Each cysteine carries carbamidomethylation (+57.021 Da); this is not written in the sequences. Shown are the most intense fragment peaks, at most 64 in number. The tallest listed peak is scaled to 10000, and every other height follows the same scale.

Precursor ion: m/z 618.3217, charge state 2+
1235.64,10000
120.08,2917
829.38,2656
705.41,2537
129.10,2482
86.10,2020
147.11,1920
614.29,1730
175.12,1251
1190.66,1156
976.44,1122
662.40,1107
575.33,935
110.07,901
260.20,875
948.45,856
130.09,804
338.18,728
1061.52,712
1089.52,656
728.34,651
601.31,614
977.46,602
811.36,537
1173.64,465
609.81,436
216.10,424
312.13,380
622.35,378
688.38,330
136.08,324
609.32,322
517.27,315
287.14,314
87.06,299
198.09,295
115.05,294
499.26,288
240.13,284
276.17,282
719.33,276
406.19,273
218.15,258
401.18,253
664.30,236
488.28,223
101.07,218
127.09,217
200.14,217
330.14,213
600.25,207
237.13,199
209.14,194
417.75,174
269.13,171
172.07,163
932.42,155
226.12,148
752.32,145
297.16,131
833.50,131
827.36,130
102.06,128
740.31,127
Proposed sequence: RVNEN(deam)NTFLK 0.98
Mods: deamidation on N5 | Formula: C53H86N16O18 | Precursor mass error: -1.4 ppm | Intensity explained: 64% | Protein: Valine--tRNA ligase (valS, A0AB37VKY5) | Taxon: Enterobacter cloacae | Precursor neutral mass: 1234.629 Da | Stretches of unproven order: R1-E4
Explained peaks:
- 86.10: imm L/I
- 87.06: imm N
- 102.06: imm E
- 120.08: imm F
- 129.10: y1-H2O
- 130.09: y1-NH3
- 147.11: y1
- 260.20: y2
- 406.19: b7-H2O(2+)
- 499.26: b4
- 609.32: p-H2O(2+)
- 609.81: p-NH3(2+)
- 614.29: b5
- 622.35: y5
- 728.34: b6
- 811.36: b7-H2O
- 829.38: b7
- 948.45: a8
- 976.44: b8
- 1061.52: y9-H2O
- 1089.52: b9
- 1235.64: p

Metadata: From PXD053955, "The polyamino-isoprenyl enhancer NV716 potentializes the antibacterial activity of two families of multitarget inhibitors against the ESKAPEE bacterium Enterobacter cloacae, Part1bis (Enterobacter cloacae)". The sample was taken from Enterobacter cloacae. The study tests whether the membrane-permeabilizing enhancer NV716 lets oxadiazolone (OX) and cyclipostin/cyclophostin (CyC) inhibitors act on Enterobacter cloacae. It identifies their protein targets by click-chemistry activity-based protein profiling. Cultures were treated with alkyne probes iBPyneOX or CyC32yne plus NV716, or DMSO plus NV716 as the control. Biotin-clicked proteins were enriched on streptavidin and compared by label-free quantification. The sample: strain: ATCC 23355; material: cell lysate; extract: streptavidin enrichment of click-labelled proteins. Proteins were digested with trypsin. Analysis was carried out on Q Exactive Plus. Fragment peaks have been charge-reduced to 1+ wherever their charge could be determined.